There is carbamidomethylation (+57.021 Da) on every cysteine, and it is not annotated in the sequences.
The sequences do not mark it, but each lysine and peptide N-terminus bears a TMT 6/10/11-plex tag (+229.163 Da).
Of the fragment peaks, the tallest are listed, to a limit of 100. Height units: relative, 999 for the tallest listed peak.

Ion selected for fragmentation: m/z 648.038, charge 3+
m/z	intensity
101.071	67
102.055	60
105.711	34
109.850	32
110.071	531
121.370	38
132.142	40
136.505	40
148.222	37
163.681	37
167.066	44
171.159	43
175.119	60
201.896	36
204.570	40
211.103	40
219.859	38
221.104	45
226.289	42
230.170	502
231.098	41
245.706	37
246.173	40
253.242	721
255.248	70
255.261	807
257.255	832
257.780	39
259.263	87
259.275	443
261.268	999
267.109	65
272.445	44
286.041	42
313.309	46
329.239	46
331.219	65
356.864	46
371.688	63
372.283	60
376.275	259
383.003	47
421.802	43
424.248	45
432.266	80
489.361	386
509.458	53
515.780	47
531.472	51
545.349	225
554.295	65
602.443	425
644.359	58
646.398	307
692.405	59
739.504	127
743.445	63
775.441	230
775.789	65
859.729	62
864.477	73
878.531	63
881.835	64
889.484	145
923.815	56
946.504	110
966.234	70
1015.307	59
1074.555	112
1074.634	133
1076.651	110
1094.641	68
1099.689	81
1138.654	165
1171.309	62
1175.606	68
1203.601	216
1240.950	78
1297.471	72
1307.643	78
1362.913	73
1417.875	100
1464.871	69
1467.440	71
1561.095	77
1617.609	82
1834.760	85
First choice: TTLTENGQEHLLK
Probability correct: 99%
Also possible: none found
Formula: C79[13C]8H146N20[15N]2O27
Share of listed intensity explained: 34%
Precursor neutral mass: 1941.092 Da
Identified fragments:
101.071	immonium Q
102.055	immonium E
110.071	immonium H
230.170	intact tag
331.219	b1+
376.275	y1+
432.266	b2+
489.361	y2+
545.349	b3+
602.443	y3+
646.398	b4+
739.504	y4+
775.441	b5+
889.484	b6+
946.504	b7+
1074.555	b8+
1175.606	a9+
1203.601	b9+

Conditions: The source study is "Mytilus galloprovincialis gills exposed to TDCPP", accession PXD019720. Species of origin: Mytilus galloprovincialis. Sample details: run type: fraction series; material: gills; mixed conditions: control, solvent control (acetone) and TDCPP 10 µg/L at 7 and 28 days; extract: high pH reversed-phase peptide fraction; fraction: fraction 6. The digestion used trypsin. Instrument = LTQ Orbitrap Elite.